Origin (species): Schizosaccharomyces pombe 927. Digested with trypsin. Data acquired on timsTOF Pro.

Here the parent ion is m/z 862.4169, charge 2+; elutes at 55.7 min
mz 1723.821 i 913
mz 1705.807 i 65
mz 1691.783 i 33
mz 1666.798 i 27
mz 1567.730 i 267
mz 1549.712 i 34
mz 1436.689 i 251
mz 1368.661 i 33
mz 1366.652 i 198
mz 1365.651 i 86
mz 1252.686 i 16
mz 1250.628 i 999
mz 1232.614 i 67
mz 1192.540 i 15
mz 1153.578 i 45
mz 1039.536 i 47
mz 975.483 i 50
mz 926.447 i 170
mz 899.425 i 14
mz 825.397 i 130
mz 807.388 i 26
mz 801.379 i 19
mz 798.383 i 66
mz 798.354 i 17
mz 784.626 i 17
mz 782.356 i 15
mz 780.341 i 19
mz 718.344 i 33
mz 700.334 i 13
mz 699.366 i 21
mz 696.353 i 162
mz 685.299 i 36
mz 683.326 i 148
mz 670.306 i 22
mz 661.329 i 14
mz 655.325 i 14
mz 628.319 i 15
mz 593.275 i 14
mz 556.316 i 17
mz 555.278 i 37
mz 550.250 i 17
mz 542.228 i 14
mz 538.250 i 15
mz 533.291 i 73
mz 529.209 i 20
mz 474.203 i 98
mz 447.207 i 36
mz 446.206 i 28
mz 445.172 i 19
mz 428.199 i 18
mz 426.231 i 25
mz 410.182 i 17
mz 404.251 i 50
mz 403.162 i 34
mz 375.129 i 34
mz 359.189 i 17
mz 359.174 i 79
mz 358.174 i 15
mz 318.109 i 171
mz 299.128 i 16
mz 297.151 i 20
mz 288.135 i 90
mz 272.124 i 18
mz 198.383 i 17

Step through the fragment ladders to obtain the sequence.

The neutral mass of the precursor (m/z 862.4169, 2+) is 1722.819 Da.

The y ions, taken from the C-terminus, build up from water plus a proton (19.018):
y? 404.251: +385.233 = residues left unassigned
y? 533.291: +129.040 = E
y? 696.353: +163.062 = Y
y? 825.397: +129.044 = E
y? 926.447: +101.050 = T
y? 1039.536: +113.089 = L/I
y? 1153.578: +114.042 = N
y? 1250.628: +97.050 = P
y? 1365.651: +115.023 = D
y? 1436.689: +71.038 = A
y? 1567.730: +131.041 = M
y? 1666.798: +99.068 = V
What is left from the last y ion to MH+: 57.03 = G

b series | from N-terminus | start H+ (1.007):
b? 288.135: +287.128 = a gap consistent with M + R, or T + W
b? 359.174: +71.039 = A
b? 474.203: +115.029 = D
b? 685.299: +211.096 = a gap consistent with N + P
b? 798.383: +113.084 = L/I
b? 899.425: +101.042 = T

What the steps support is GVMADPNLTEYE[gap 385.233]; they leave the rest open. L = Leu or Ile.

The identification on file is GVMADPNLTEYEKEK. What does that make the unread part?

385.233 = KEK (calculated 385.233)
Whole peptide: calculated 1722.813 Da, measured 1722.819.

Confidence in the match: confident
Explained peaks:
* 288.135 = b_3
* 318.109 = internal-MAD
* 359.174 = b_4
* 404.251 = y_3
* 426.231 = internal-PNLT
* 446.206 = a_5
* 474.203 = b_5
* 533.291 = y_4
* 550.250 = internal-EYEK
* 555.278 = internal-PNLTE
* 683.326 = y_11(2+)
* 685.299 = b_7
* 696.353 = y_5
* 718.344 = internal-PNLTEY
* 780.341 = b_14-H2O(2+)
* 798.383 = b_8
* 807.388 = y_6-H2O
* 825.397 = y_6
* 899.425 = b_9
* 926.447 = y_7
* 1039.536 = y_8
* 1153.578 = y_9
* 1232.614 = y_10-H2O
* 1250.628 = y_10
* 1365.651 = y_11
* 1436.689 = y_12
* 1549.712 = y_13-H2O
* 1567.730 = y_13
* 1666.798 = y_14
* 1723.821 = precursor